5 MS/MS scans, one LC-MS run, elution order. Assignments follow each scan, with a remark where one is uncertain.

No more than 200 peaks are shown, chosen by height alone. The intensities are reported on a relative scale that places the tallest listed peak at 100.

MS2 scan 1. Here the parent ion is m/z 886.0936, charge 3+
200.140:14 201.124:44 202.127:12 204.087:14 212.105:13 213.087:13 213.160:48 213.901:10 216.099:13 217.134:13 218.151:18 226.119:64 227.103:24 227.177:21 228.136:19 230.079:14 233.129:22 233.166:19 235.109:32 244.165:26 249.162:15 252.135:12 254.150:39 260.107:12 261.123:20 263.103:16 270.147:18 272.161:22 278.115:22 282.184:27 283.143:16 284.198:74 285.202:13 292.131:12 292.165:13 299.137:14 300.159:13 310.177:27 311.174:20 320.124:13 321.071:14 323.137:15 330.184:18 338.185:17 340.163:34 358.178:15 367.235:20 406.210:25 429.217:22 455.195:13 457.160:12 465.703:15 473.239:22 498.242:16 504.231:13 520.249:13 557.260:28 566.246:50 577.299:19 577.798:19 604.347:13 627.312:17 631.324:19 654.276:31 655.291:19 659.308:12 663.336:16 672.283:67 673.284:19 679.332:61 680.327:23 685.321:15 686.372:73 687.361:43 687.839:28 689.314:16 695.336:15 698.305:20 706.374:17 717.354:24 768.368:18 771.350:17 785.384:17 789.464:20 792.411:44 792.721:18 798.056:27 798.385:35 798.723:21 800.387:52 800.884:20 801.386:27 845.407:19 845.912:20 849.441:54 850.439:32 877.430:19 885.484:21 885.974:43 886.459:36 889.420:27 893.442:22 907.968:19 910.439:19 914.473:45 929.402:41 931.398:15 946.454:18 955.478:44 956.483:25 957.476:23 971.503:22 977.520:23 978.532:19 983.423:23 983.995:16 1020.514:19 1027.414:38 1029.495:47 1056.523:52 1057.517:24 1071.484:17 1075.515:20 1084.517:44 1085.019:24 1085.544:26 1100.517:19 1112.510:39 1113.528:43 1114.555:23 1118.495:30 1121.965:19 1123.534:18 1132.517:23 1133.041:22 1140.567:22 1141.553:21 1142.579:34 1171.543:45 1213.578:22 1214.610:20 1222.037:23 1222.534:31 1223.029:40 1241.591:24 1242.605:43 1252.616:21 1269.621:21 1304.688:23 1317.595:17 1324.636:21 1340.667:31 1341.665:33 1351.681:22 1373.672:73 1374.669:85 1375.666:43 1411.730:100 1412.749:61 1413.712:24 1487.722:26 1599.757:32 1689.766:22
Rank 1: LASLPAGTETDPPYASEYILC(cam)C(cam)VK selected as M+1 - fairly confident, 90%
Marked peaks:
- y3 +C(cam)VK, 406.21
- y4 +C(cam), 566.25
- y5 +L, 679.33
- y5^2+, 340.16
- y6 +I, 792.41
- y7 +Y, 955.48
- y8 +E, 1084.52
- y9 +S, 1171.54
- y10 +A, 1242.61
- y13 +PPY, 1599.76
- y13^2+, 800.39
- b3 +LAS, 272.16
- b11, 1056.52
- b14 +PPY, 1413.71
- b3-18, 254.15
- b4-18, 367.24
- a3, 244.17
- internal PAG, 226.12
- internal LPA, 282.18
- internal PPY, 358.18
- internal PPYA, 429.22
- internal PAGTET, 557.26
- y13^2+ isotope, 800.88
- y13^2+ 2nd isotope, 801.39
- y7 isotope, 956.48
- b11 isotope, 1057.52

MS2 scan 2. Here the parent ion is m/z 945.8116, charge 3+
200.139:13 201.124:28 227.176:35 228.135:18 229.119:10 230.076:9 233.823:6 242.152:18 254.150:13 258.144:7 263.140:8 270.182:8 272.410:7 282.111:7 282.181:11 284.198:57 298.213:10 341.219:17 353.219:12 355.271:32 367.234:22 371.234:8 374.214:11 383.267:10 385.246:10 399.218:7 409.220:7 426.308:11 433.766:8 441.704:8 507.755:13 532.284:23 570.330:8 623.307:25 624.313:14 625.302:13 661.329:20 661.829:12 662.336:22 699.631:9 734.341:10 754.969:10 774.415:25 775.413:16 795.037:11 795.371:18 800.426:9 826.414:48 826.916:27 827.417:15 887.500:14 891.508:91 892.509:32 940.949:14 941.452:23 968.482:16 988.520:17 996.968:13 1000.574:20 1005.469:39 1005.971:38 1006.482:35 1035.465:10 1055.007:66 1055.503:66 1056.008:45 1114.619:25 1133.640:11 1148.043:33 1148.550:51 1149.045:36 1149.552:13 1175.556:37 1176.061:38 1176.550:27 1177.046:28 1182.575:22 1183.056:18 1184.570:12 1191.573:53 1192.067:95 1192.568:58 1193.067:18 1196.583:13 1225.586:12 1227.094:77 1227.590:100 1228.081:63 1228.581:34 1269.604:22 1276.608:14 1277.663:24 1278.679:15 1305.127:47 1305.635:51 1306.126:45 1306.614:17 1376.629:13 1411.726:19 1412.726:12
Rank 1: LLGVASWVENDSIEC(cam)RN(deam)GNLVVFSR - fairly confident, 85%
Marked peaks:
- y3 +FSR, 409.22
- y8, 891.51
- y14^2+, 826.41
- y16^2+ +ND, 940.95
- y17^2+ +E, 1005.47
- y18^2+ +V, 1055.01
- y19^2+ +W, 1148.04
- y20^2+ +S, 1191.57
- y21^2+ +A, 1227.09
- y22^2+ +V, 1276.61
- y23^2+ +G, 1305.13
- b2 +LL, 227.18
- b3 +G, 284.20
- b4 +V, 383.27
- y9-18, 988.52
- y17-17^2+, 996.97
- y20-18^2+, 1182.58
- y20-17^2+, 1183.06
- a4, 355.27
- internal NL-28, 200.14
- internal SI, 201.12
- internal NL, 228.14
- internal VE, 229.12
- internal ND, 230.08
- internal VAS, 258.14
- internal LGV, 270.18
- internal LGVA, 341.22
- y14^2+ isotope, 826.92
- y14^2+ 2nd isotope, 827.42
- y8 isotope, 892.51
- y16^2+ isotope, 941.45
- y17^2+ isotope, 1005.97
- y17^2+ 2nd isotope, 1006.48
- y18^2+ isotope, 1055.50
- y18^2+ 2nd isotope, 1056.01
- y19^2+ isotope, 1148.55
- y19^2+ 2nd isotope, 1149.05
- y19^2+ 3rd isotope, 1149.55
- y20^2+ isotope, 1192.07
- y20^2+ 2nd isotope, 1192.57
- y20^2+ 3rd isotope, 1193.07
- y21^2+ isotope, 1227.59
- y21^2+ 2nd isotope, 1228.08
- y21^2+ 3rd isotope, 1228.58
- y23^2+ isotope, 1305.64
- y23^2+ 2nd isotope, 1306.13

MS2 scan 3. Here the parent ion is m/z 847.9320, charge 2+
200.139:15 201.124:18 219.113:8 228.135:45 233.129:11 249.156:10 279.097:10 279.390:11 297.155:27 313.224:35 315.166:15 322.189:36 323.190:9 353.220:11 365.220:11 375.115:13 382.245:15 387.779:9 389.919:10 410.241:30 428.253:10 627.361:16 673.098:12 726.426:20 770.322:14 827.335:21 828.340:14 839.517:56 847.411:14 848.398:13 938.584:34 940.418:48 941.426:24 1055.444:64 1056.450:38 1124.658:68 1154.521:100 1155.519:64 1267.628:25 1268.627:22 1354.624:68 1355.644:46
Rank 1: LGGISIVDLSM(cam)DDFR - doubtful, 30%; else LGGISIVDLSMDD(cam)FR - doubtful, 20%; else LGGISIVDLSMD(cam)DFR - doubtful, 20%
The peaks do not settle the modification site.
Marked peaks for the leading candidate:
- y2 +FR, 322.19
- y6, 827.34
- y7 +L, 940.42
- y8 +D, 1055.44
- y9 +V, 1154.52
- y11 +SI, 1354.62
- b3 +LGG, 228.14
- b5 +IS, 428.25
- b5-18, 410.24
- b13-18, 1355.64
- a3, 200.14
- internal IS, 201.12
- internal GGIS, 315.17
- y2 isotope, 323.19
- y6 isotope, 828.34
- y7 isotope, 941.43
- y8 isotope, 1056.45
- y9 isotope, 1155.52

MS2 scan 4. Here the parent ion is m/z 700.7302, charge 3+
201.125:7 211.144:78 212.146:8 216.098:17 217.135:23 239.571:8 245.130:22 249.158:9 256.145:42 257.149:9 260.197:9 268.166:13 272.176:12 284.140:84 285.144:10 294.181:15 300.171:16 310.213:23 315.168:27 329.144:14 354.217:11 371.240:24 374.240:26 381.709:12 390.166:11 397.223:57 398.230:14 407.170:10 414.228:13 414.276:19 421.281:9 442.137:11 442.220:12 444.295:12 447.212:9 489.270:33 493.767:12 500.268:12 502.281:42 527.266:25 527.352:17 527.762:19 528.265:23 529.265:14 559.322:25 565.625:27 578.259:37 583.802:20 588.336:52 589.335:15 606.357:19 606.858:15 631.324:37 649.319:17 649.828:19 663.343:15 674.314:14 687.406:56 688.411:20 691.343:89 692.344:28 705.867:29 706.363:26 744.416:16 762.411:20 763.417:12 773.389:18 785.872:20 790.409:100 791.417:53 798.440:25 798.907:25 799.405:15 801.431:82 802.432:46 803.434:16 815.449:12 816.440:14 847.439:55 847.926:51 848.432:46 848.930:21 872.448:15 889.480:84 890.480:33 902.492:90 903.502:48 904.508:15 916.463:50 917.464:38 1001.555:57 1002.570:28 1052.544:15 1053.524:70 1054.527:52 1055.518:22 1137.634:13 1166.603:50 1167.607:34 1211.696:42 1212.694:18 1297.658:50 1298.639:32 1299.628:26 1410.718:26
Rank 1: NYK(cam)DLVVPLVSQVVDNLK - doubtful, 35%; else (cam)-NYKDLVVPLVSQVVDNLK - doubtful, 25%; else NYKD(cam)LVVPLVSQVVDNLK - doubtful, 15%
The peaks do not settle the modification site.
Marked peaks for the leading candidate:
- y2 +LK, 260.20
- y3 +N, 374.24
- y4 +D, 489.27
- y5 +V, 588.34
- y6 +V, 687.41
- y8 +SQ, 902.49
- y9 +V, 1001.56
- y11 +PL, 1211.70
- y11^2+, 606.36
- b4, 578.26
- b5 +L, 691.34
- b6 +V, 790.41
- b7 +V, 889.48
- b8^2+ +P, 493.77
- y7-17, 798.44
- b5-17, 674.31
- b6-17, 773.39
- b7-17, 872.45
- a5, 663.34
- a6, 762.41
- internal VPL, 310.21
- internal VSQ, 315.17
- internal VDN, 329.14
- y5 isotope, 589.34
- y11^2+ isotope, 606.86
- y6 isotope, 688.41
- b5 isotope, 692.34
- a6 isotope, 763.42
- b6 isotope, 791.42
- b7 isotope, 890.48
- y8 isotope, 903.50
- y8 2nd isotope, 904.51
- y11 isotope, 1212.69

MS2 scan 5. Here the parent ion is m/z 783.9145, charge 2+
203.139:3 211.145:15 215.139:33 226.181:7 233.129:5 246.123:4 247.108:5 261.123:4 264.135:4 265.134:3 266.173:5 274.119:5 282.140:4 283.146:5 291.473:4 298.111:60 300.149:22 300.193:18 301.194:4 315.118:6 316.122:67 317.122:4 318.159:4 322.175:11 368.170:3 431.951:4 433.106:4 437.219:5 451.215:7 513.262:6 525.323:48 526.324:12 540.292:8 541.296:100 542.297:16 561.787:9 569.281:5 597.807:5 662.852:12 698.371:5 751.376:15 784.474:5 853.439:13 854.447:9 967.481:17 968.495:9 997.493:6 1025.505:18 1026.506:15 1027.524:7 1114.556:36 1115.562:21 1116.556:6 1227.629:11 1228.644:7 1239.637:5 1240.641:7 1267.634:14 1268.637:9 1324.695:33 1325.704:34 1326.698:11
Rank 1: EIPLFNGVFVEPAL plus a sodium ion in place of a proton (+21.982 Da), site not determined - fairly confident, 90%
Marked peaks:
- y2 +AL, 203.14
- y3 +P, 300.19
- y4 +E(na), 451.22
- y8, 853.44
- y9 +N, 967.48
- y10 +F, 1114.56
- y11 +L, 1227.63
- y12 +P, 1324.70
- b11, 1267.63
- b3-18, 322.18
- a2, 215.14
- a11, 1239.64
- y3 isotope, 301.19
- y8 isotope, 854.45
- y10 isotope, 1115.56
- y10 2nd isotope, 1116.56
- a11 isotope, 1240.64
- b11 isotope, 1268.64
- y12 isotope, 1325.70
- y12 2nd isotope, 1326.70

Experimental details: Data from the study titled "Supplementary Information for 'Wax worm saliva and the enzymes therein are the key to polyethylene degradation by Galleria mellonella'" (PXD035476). The sample is from Galleria mellonella. Saliva diluted in Tris-Cl/NaCl/DTT/glycerol buffer; tryptic peptides separated on Easy-nLC 1000 with PepMap C18 (15 cm), 60 min gradient; Q Exactive HF, data-dependent top-15 HCD, positive mode; Sequest/Proteome Discoverer search. Conditions of this sample: material: saliva; time: larva; medium: beeswax. Digest: trypsin. MS used: Q Exactive HF.